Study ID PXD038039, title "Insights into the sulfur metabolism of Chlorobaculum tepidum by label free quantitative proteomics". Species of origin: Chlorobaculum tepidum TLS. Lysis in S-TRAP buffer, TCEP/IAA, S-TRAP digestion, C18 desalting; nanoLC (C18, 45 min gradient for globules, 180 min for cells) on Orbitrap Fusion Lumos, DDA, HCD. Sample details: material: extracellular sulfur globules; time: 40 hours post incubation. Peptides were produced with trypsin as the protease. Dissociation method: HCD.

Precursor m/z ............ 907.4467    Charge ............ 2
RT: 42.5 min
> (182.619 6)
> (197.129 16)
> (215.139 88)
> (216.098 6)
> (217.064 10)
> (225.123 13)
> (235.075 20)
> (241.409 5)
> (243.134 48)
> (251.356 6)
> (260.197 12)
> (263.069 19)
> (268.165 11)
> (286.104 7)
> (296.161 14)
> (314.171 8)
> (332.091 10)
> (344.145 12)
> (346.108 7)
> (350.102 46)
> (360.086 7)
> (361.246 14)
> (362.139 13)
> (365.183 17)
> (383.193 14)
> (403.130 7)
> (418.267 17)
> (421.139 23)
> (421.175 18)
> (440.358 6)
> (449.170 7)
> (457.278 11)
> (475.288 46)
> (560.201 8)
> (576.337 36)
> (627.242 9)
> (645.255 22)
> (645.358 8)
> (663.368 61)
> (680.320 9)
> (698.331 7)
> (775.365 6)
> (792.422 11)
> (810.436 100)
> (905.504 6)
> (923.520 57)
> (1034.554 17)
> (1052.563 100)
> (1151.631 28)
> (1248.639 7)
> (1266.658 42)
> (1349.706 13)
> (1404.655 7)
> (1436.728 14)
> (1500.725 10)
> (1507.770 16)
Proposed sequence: ELASM[Oxidation]DVEIFSTGGTLK
Certainty: 0.99
Next best: none
PTMs: oxidation on M5
Formula: C78H128N18O29S
Precursor mass error: -1.5 ppm
Intensity explained: 85%
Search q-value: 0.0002
Species: Chlorobaculum tepidum
Order taken from the database: E1-L2, S4-M5, L16-K17
Assigned peaks:
> (182.619 6) = unassigned
> (197.129 16) = unassigned
> (215.139 88) = a2
> (216.098 6) = internal TGG
> (217.064 10) = internal SM[Oxidation]-H2O
> (225.123 13) = b2-H2O
> (235.075 20) = internal SM[Oxidation]
> (241.409 5) = unassigned
> (243.134 48) = b2
> (251.356 6) = unassigned
> (260.197 12) = y2
> (263.069 19) = internal M[Oxidation]D
> (268.165 11) = unassigned
> (286.104 7) = unassigned
> (296.161 14) = b3-H2O
> (314.171 8) = b3
> (332.091 10) = internal SM[Oxidation]D-H2O
> (344.145 12) = internal DVE
> (346.108 7) = unassigned
> (350.102 46) = internal SM[Oxidation]D
> (360.086 7) = unassigned
> (361.246 14) = y3
> (362.139 13) = internal M[Oxidation]DV
> (365.183 17) = unassigned
> (383.193 14) = b4-H2O
> (403.130 7) = unassigned
> (418.267 17) = y4
> (421.139 23) = internal ASM[Oxidation]D
> (421.175 18) = unassigned
> (440.358 6) = unassigned
> (449.170 7) = internal SM[Oxidation]DV
> (457.278 11) = y5-H2O
> (475.288 46) = y5
> (560.201 8) = unassigned
> (576.337 36) = y6
> (627.242 9) = unassigned
> (645.255 22) = b6-H2O
> (645.358 8) = y7-H2O
> (663.368 61) = y7
> (680.320 9) = unassigned
> (698.331 7) = unassigned
> (775.365 6) = unassigned
> (792.422 11) = y8-H2O
> (810.436 100) = y8
> (905.504 6) = y9-H2O
> (923.520 57) = y9
> (1034.554 17) = y10-H2O
> (1052.563 100) = y10
> (1151.631 28) = y11
> (1248.639 7) = y12-H2O
> (1266.658 42) = y12
> (1349.706 13) = unassigned
> (1404.655 7) = unassigned
> (1436.728 14) = y14-CH4SO
> (1500.725 10) = y14
> (1507.770 16) = y15-CH4SO